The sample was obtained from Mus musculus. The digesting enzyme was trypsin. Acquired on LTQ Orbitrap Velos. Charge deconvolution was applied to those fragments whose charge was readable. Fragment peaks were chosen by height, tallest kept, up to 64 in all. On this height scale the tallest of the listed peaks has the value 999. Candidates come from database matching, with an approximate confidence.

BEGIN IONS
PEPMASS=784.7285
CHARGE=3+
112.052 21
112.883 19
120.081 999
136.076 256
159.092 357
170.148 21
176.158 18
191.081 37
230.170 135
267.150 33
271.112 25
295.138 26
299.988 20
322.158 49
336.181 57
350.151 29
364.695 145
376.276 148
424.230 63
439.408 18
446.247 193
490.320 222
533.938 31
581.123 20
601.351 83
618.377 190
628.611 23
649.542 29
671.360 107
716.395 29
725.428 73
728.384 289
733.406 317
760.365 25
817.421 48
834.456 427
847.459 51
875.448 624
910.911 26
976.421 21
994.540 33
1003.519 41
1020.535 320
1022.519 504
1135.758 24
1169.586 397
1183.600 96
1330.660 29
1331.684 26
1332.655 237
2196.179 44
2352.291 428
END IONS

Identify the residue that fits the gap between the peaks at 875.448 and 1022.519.
For a gap of 147.071, the match is phenylalanine (F), with residue mass 147.068.

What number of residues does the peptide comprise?
The peptide is 15 residues long.

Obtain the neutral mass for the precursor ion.
(m/z − 1.00728) × 3 = 2351.164 Da.

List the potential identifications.
[+229.1629]-TDPQGFFFYWTDQNK[+229.1629]
ID confidence: 99%

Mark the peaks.
120.081 (immonium F), 136.076 (immonium Y), 159.092 (immonium W), 230.170 (cleaved tag), 322.158 (YW-CO internal), 350.151 (YW internal), 376.276 (y1), 446.247 (b2), 490.320 (y2), 601.351 (y3-NH3), 618.377 (y3), 671.360 (b4), 728.384 (b5), 733.406 (y4), 817.421 (y5-NH3), 834.456 (y5), 847.459 (a6), 875.448 (b6), 1003.519 (y6-NH3), 1020.535 (y6), 1022.519 (b7), 1169.586 (b8), 1183.600 (y7), 1330.660 (y8), 1332.655 (b9)